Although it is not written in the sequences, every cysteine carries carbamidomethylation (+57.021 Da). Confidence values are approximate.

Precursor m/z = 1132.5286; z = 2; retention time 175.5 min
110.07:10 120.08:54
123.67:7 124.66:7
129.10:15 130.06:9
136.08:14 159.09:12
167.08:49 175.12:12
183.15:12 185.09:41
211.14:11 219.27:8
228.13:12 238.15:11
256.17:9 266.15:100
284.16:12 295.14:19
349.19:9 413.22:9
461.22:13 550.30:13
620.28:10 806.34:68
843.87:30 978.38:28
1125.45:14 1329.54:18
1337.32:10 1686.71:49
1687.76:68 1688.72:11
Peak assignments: 175.12 y1, 620.28 y5, 806.34 y7, 978.38 y9, 1125.45 y10, 1329.54 y12, 1686.71 y15, 843.87 y15^2, 295.14 b2, 461.22 b4-H2O, 266.15 internal PSV-H2O, 284.16 internal PSV, 120.08 immonium F
Peptide: FFPSVPLFGFFGN(deam)GEIGCDR (90%)
Modifications: deamidation on N13
Formula: C107H146N24O29S
Protein: F-box only protein 22 (FBXO22, Q8NEZ5)
Taxon: Homo sapiens

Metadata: The sample was taken from Homo sapiens. Sample conditions: strain: primary erythroid progenitor (CFU-E) cells; material: whole cell lysate; clinical group: healthy donor; treatment: unstimulated, growth factor deprived; method: label-free LC-MS/MS, Q Exactive. The protease used was trypsin. Fragmentation = HCD.